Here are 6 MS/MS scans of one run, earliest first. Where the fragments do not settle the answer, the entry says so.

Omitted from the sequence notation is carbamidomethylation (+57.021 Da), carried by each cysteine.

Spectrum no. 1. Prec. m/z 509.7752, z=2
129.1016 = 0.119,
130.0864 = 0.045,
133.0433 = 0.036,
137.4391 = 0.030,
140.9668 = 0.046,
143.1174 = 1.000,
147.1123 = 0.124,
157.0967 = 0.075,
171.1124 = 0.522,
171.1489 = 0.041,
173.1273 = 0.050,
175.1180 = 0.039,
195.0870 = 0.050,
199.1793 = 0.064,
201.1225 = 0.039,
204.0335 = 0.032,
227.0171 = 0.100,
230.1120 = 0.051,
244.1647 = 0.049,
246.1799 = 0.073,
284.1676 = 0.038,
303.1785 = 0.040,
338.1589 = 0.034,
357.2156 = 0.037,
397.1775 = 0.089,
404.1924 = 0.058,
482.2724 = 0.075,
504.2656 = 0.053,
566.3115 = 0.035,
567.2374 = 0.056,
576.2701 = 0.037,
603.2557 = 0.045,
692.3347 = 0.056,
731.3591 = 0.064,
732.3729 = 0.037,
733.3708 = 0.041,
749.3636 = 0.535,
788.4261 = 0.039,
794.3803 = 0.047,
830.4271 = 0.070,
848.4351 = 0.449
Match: unidentified

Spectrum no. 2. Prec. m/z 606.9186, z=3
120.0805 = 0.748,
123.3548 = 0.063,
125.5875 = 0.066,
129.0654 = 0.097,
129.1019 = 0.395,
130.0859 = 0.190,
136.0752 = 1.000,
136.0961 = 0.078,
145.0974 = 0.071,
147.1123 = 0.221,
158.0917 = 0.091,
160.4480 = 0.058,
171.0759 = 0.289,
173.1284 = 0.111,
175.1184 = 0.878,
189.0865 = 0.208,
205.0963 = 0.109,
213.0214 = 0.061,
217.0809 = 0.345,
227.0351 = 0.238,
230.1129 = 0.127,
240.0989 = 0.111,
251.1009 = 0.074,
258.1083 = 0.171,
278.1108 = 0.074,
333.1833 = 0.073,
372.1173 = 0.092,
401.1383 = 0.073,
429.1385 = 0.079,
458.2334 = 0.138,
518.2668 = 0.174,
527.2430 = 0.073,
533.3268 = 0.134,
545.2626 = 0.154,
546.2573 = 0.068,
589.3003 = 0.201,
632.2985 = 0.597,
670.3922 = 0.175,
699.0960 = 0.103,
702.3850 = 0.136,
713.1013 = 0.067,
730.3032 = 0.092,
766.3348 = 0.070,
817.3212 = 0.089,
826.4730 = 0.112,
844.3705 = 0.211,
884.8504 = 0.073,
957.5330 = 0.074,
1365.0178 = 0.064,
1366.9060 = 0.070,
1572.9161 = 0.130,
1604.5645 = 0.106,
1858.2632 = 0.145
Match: unassigned

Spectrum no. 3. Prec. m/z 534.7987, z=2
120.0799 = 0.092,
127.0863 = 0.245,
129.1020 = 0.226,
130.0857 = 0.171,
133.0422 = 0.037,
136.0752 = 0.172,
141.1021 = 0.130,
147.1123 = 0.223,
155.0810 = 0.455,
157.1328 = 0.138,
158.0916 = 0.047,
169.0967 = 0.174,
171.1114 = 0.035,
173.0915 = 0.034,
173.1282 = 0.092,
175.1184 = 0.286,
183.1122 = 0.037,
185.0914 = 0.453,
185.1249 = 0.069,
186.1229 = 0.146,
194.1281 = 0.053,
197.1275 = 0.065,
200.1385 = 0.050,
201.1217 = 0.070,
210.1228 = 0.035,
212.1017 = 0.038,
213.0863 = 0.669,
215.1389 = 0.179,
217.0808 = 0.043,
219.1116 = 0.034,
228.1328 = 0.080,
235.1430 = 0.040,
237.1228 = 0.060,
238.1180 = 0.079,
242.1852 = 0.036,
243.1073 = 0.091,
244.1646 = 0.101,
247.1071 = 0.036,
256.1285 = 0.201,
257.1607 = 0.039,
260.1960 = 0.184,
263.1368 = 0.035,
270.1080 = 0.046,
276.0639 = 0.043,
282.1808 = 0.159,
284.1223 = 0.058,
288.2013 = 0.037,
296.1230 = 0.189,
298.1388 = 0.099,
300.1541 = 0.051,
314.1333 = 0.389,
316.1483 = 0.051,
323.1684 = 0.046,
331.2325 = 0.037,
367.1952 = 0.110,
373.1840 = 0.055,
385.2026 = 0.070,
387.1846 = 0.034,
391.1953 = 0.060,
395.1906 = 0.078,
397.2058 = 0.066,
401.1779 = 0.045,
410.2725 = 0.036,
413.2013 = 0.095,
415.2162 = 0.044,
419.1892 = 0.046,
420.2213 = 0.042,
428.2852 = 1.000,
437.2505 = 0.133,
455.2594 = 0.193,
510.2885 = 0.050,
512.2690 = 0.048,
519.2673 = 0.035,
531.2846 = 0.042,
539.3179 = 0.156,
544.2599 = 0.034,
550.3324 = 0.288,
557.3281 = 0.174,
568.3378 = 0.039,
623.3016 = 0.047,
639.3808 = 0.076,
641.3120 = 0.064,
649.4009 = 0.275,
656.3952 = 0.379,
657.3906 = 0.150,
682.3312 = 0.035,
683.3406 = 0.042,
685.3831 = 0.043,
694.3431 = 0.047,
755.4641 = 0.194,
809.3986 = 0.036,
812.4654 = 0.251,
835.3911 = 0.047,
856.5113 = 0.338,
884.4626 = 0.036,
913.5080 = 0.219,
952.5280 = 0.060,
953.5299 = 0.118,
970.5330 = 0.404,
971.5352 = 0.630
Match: PGTYVIYVR with an M+1 precursor - high, 90%
Marked peaks: 175.12 [y1], 437.25 [y3], 550.33 [y4], 649.40 [y5], 812.47 [y6], 913.51 [y7], 970.53 [y8], 155.08 [b2], 256.13 [b3], 419.19 [b4], 158.09 [y1-NH3], 257.16 [y2-NH3], 420.22 [y3-NH3], 952.53 [y8-H2O], 238.12 [b3-H2O], 401.18 [b4-H2O], 127.09 [a2], 228.13 [a3], 391.20 [a4], 136.08 [Y immonium], 953.53 [y8-H2O iso1], 971.54 [y8 iso1]

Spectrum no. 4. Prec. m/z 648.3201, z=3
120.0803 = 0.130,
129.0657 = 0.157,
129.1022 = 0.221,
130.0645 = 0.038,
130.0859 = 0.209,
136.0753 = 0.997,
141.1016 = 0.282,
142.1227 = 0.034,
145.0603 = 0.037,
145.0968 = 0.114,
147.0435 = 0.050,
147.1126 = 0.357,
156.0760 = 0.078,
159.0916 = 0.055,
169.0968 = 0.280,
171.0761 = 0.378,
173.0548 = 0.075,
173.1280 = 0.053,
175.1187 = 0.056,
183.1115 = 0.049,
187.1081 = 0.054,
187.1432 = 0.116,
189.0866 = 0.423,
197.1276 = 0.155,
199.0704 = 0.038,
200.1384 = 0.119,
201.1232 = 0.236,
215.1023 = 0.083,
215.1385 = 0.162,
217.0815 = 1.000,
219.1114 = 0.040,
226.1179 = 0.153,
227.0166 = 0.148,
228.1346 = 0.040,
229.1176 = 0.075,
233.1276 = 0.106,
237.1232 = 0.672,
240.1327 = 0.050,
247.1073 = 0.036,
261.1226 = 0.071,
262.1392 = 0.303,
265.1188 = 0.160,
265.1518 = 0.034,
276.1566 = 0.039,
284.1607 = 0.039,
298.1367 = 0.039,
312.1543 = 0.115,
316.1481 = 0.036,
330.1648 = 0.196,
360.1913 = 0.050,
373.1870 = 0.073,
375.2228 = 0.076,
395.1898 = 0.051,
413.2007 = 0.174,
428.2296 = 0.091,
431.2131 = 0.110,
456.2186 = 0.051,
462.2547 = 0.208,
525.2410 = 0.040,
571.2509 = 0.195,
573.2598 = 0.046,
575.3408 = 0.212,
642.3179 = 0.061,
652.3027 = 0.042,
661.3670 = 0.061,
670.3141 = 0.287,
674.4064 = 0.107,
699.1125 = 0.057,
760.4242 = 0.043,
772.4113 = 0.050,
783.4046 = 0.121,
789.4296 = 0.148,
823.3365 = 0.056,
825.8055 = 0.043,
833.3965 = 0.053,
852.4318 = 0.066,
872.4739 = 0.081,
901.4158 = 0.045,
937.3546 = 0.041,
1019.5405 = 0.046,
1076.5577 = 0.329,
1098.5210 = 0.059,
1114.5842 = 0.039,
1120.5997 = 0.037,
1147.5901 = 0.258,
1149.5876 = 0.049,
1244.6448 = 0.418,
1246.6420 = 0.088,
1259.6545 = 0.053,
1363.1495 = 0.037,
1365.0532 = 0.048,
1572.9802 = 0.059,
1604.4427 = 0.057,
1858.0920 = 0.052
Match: no peptide assigned

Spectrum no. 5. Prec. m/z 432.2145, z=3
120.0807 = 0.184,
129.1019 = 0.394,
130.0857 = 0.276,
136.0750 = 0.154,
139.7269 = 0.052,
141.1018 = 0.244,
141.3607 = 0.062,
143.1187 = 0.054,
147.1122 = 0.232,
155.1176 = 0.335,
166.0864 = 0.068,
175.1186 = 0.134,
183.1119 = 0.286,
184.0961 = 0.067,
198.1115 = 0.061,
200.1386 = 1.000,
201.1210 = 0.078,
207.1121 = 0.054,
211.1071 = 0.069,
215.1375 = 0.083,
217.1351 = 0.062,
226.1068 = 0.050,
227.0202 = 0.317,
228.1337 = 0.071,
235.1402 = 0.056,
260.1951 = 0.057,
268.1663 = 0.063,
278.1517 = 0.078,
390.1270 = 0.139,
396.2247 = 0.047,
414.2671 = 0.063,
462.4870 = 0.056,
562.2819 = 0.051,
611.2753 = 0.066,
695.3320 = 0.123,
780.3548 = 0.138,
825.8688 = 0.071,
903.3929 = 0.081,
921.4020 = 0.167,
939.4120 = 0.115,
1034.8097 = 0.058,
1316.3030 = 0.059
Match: not identified

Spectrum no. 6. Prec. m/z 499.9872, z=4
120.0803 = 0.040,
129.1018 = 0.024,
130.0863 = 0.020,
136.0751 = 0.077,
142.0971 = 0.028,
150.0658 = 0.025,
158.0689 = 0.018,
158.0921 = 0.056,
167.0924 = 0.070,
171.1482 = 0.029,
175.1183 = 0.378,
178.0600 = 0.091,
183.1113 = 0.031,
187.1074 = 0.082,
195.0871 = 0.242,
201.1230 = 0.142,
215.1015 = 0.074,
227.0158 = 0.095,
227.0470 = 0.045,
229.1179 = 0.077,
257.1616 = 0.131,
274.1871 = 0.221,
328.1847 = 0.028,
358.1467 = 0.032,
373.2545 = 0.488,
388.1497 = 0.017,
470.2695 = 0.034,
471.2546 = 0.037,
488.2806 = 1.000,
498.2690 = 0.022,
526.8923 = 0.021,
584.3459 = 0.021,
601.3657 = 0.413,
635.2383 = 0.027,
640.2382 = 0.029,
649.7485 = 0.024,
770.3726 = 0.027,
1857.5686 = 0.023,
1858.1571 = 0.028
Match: not identified

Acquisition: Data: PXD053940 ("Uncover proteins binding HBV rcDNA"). The sample analysed here came from Homo sapiens. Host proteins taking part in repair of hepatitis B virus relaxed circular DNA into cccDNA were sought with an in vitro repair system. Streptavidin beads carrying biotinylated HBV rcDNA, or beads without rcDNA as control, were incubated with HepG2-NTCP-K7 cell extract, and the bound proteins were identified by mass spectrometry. Conditions of this sample: strain: HepG2-NTCP-K7; material: cell extract; time: 5 min; extract: streptavidin bead pull-down, urea elution. Proteolysis was carried out with trypsin. The spectra come from Orbitrap Exploris 480, and fragmentation was by HCD.